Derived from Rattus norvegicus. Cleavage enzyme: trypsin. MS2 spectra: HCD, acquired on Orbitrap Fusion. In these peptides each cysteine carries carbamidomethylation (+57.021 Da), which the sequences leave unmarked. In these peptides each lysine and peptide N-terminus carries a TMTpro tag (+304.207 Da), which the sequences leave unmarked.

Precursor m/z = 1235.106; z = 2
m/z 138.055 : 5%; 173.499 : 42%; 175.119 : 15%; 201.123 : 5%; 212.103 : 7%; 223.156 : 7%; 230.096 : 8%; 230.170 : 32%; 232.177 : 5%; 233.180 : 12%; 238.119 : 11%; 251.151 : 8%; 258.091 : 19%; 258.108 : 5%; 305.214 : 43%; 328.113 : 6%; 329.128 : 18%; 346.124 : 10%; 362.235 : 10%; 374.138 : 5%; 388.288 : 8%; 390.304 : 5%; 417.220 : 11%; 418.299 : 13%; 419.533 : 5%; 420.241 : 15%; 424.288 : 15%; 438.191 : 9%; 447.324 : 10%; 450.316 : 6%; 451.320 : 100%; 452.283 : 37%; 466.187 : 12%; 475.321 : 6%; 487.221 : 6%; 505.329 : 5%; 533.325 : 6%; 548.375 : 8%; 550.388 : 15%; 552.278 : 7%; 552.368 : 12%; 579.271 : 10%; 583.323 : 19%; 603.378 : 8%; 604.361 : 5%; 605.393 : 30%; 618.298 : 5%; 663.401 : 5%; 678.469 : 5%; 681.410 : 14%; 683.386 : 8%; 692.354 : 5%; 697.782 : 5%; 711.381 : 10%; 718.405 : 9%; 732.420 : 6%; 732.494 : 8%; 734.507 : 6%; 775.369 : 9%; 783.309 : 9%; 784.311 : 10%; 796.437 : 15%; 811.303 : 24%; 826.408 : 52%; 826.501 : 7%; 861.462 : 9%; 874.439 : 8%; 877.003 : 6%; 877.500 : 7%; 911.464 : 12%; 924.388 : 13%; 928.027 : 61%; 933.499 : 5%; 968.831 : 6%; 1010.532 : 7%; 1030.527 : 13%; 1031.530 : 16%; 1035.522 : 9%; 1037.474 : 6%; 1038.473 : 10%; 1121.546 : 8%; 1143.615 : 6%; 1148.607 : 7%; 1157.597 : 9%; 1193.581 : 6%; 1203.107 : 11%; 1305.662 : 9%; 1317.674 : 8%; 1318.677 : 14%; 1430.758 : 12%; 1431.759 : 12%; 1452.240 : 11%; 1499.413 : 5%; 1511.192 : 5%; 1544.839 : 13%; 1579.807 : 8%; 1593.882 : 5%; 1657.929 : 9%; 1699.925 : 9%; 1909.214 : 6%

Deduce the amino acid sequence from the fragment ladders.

The uncharged mass of the precursor at m/z 1235.106 (2+) is 2468.197 Da.

The y series goes from the C-terminus, and its starting value is water plus a proton (19.018):
y1 451.320: +432.302 = K(+304.21)
y2 552.368: +101.048 = T
y3 681.410: +129.042 = E
y4 796.437: +115.027 = D
y5 911.464: +115.027 = D
y6 1010.532: +99.068 = V
y7 1157.597: +147.065 = F
Remaining mass between the last y ion and MH+: 1311.61 = a gap, not read here

b-ion ladder, read starting at the N-terminus, from a single proton (1.007):
b1 452.283: +451.276 = F with the terminal +304.21
b2 583.323: +131.040 = M
b3 711.381: +128.058 = Q
b4 826.408: +115.027 = D

From b 826.408, y 1157.597 and the neutral mass: 486.21 = a gap, not read here

Combined: FMQD[gap 486.21]FVDDETK. These steps give only the mass of each gap.

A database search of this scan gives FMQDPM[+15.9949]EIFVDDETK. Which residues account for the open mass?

- PM[+15.9949]EI: calculated 486.215, observed 486.21
Peptide mass: 2468.210 Da (calculated).

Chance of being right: 0.99
Peak labels:
305.214: whole tag
328.113: int. DET-H2O
346.124: int. DET
374.138: int. PM[+15.9949]E
424.288: a1
451.320: y1
452.283: b1
487.221: int. PM[+15.9949]EI
552.368: y2
583.323: b2
663.401: y3-H2O
681.410: y3
683.386: a3
711.381: b3
796.437: y4
826.408: b4
911.464: y5
1010.532: y6
1157.597: y7
1203.107: p-CH4SO++
1579.807: y11-CH4SO